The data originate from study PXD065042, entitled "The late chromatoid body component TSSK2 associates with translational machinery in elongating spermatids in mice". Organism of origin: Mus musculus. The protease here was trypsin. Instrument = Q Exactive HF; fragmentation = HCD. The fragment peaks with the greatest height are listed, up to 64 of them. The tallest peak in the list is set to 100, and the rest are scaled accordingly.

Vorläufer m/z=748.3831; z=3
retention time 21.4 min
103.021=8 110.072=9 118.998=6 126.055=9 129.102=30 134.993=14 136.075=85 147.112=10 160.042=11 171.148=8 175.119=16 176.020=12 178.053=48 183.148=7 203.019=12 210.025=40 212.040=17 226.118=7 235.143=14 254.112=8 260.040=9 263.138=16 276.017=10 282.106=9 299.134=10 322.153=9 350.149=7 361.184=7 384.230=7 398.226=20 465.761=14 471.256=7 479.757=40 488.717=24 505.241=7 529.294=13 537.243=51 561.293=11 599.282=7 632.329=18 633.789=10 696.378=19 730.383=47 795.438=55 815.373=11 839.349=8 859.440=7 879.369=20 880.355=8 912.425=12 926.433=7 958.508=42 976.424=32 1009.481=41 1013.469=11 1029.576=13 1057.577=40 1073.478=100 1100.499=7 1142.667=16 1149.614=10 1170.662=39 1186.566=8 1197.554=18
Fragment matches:
147.11	y1 +K
879.37	y7
976.42	y8 +P
488.72	y8(2+)
1073.48	y9 +P
537.24	y9(2+)
1186.57	y10 +L
696.38	b7
795.44	b8 +V
398.23	b8(2+)
958.51	b9 +Y
479.76	b9(2+)
1057.58	b10 +V
529.29	b10(2+)
1170.66	b11 +L
129.10	y1-18
254.11	y4-17(2+)
815.37	y7-64
912.43	y8-64
1009.48	y9-64
505.24	y9-64(2+)
226.12	b3-18
1029.58	a10
1142.67	a11
235.14	internal-VY-28
263.14	internal-VY
136.08	immonium Y
Interpretation: GSVRAPQVYVLPPPEEEM[+15.9949]TK
Confidence: highly likely
Error: -1.3 ppm; Intensity explained: 62%; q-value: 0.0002; Measured neutral mass: 2242.127 Da